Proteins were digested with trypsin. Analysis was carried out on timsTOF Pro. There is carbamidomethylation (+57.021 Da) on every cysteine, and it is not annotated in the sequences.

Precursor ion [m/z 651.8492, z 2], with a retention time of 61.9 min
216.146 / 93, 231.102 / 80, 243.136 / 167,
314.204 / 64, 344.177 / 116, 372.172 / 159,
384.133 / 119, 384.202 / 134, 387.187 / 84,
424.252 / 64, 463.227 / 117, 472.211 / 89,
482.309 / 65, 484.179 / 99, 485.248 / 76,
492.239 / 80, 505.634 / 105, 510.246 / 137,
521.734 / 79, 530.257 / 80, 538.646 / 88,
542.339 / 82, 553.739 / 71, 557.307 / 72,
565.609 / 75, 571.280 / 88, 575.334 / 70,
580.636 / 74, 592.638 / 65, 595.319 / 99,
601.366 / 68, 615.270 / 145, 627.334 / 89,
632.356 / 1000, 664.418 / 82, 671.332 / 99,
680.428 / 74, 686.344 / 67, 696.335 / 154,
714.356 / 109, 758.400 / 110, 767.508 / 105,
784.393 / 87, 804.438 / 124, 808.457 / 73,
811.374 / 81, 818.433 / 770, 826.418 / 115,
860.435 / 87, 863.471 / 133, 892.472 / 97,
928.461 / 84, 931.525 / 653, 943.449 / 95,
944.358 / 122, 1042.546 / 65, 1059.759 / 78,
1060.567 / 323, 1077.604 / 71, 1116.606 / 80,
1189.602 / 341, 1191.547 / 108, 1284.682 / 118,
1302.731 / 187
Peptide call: IEELWGEVVTK, probability 99%
Chemical formula: C60H95N13O19
Theoretical neutral mass: 1301.6867 Da
Mass error: -2.2 ppm
Intensity explained: 45%
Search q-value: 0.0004
Stretches of unproven order: E7-K11
Peaks accounted for: b2 (243.136), a3 (344.177), b3 (372.172), b4 (485.248), y5 (575.334), y10²⁺ (595.319), y6 (632.356), b5 (671.332), y7 (818.433), y8 (931.525), y9-H2O (1042.546), y9 (1060.567), y10 (1189.602)